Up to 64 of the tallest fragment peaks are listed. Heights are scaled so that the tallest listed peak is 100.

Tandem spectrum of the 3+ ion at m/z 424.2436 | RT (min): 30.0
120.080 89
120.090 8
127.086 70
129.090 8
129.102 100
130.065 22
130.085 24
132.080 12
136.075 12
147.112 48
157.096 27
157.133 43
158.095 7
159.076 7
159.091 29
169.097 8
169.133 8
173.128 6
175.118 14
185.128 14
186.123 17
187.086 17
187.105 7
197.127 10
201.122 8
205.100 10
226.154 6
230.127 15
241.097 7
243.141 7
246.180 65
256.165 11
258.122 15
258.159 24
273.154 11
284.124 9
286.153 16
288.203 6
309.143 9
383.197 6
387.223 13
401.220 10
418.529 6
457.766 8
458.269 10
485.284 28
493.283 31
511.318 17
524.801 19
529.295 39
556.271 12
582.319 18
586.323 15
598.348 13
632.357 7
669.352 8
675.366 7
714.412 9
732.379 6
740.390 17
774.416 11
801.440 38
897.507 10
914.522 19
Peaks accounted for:
- y1+, 147.112
- y2+, 246.180
- y5+, 529.295
- y7+, 714.412
- y8+, 801.440
- y8++, 401.220
- y9+, 914.522
- y9++, 457.766
- y10++, 493.283
- y11++, 586.323
- b2+, 286.153
- y1-H2O+, 129.102
- y1-NH3+, 130.085
- y9-NH3+, 897.507
- a2+, 258.159
- int. SGK, 273.154
- int. PAD, 284.124
- imm(W), 159.091
Proposed sequence: VWALSGKPADVK (0.99)
Mods: none; Theoretical neutral mass: 1269.7081 Da; Intensity explained: 42%; Bond coverage: 8 of 11; Species: Caenorhabditis elegans; Measured neutral mass: 1269.709 Da; Stretches of unproven order: G6-K7, P8-D10

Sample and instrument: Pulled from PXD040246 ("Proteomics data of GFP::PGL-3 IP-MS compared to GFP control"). Biological source: Caenorhabditis elegans. The sample: material: embryos; treatment: heat stress (26 °C); extract: GFP-Trap immunoprecipitation. Protease: trypsin. The peptide ions were fragmented by HCD; the mass spectrometer was Orbitrap Exploris 480.